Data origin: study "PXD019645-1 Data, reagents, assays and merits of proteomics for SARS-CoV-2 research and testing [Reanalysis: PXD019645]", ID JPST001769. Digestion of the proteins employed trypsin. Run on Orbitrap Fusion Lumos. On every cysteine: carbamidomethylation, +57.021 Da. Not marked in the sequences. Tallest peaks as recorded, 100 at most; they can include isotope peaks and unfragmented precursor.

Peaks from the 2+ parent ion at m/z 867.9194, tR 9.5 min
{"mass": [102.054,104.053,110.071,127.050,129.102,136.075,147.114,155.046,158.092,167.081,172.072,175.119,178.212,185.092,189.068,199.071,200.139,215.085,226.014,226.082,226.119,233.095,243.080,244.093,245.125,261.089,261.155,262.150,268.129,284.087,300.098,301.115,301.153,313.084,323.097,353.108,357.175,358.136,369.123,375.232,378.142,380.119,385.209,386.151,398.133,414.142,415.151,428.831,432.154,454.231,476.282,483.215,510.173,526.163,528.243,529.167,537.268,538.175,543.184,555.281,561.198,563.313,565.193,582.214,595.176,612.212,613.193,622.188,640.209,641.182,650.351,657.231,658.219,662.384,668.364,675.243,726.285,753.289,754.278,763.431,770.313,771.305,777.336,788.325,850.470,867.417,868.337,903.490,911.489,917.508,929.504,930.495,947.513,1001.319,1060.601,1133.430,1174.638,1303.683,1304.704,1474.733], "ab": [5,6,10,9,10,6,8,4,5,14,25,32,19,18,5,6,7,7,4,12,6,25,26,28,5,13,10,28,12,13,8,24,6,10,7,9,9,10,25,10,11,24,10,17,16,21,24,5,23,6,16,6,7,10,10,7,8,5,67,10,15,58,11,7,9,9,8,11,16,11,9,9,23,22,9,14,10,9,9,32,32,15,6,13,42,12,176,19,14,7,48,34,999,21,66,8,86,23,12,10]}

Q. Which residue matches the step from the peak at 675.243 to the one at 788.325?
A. Difference 113.082, in line with leucine or isoleucine (L/I) (residue mass 113.084).

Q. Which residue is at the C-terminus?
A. Arginine [R].

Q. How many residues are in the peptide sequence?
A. Length: 16 residues.

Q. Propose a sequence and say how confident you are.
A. EMGNENIPSTVSTISR
Reliability: 0.99

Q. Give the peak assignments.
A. 947.51 is y9 | 1174.64 is y11 | 543.18 is b5-18 | 1060.60 is y10 | 563.31 is y5 | 929.50 is y9-18 | 850.47 is y8 | 930.50 is y9-17 | 763.43 is y7 | 175.12 is y1 | 770.31 is b7-18 | 262.15 is y2 | 244.09 is int. NE | 243.08 is b2-18 | 233.10 is a2 | 172.07 is int. GN | 301.12 is int. GNE | 658.22 is b6-17 | 1303.68 is y12 | 432.15 is b4 | 662.38 is y6 | 414.14 is b4-18 | 185.09 is int. PS | 476.28 is y4 | 771.31 is b7-17 | 561.20 is b5 | 167.08 is int. PS-18 | 675.24 is b6 | 261.09 is b2 | 788.33 is b7 | 226.08 is int. NE-18 | 385.21 is int. PSTV | 358.14 is int. NEN | 375.23 is y3 | 1474.73 is y14 | 357.18 is int. ENI | 657.23 is b6-18 | 300.10 is b3-18 | 454.23 is int. ENIP | 104.05 is imm(M) | 102.05 is a1 | 158.09 is y1-17 | 245.13 is y2-17 | 189.07 is int. MG

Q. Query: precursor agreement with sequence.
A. Theory gives m/z 867.9200; the error is then -0.7 ppm.